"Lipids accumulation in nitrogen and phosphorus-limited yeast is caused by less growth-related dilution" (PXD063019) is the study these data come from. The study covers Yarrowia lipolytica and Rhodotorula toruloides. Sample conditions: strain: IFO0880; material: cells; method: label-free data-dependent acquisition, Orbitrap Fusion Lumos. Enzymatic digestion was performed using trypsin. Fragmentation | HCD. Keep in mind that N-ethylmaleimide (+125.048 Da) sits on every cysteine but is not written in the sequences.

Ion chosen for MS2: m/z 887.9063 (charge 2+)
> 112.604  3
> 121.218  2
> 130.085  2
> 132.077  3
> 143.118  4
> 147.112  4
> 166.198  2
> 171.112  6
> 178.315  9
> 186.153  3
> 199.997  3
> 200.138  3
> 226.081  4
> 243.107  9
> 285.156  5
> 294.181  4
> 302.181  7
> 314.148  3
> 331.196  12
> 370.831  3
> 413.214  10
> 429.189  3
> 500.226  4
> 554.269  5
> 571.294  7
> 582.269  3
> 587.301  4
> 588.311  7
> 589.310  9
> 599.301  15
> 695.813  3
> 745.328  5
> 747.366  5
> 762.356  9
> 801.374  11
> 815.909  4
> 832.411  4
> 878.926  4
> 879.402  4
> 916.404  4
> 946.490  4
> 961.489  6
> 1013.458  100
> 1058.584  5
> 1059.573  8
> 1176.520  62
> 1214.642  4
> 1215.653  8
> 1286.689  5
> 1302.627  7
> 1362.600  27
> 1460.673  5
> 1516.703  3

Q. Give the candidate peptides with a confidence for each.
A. VANQWYPDSDSFAFK, 0.99

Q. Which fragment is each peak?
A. 130.085 -> y1-NH3; 143.118 -> a2; 147.112 -> y1; 171.112 -> b2; 243.107 -> int NQ; 285.156 -> b3; 294.181 -> y2; 314.148 -> int ANQ; 413.214 -> b4; 429.189 -> int NQW; 500.226 -> int ANQW; 582.269 -> b5-NH3; 745.328 -> b6-NH3; 762.356 -> b6; 801.374 -> y7; 916.404 -> y8; 1013.458 -> y9; 1176.520 -> y10; 1362.600 -> y11

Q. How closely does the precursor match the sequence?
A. The m/z should be 887.9072 in theory, so the error is -1.0 ppm.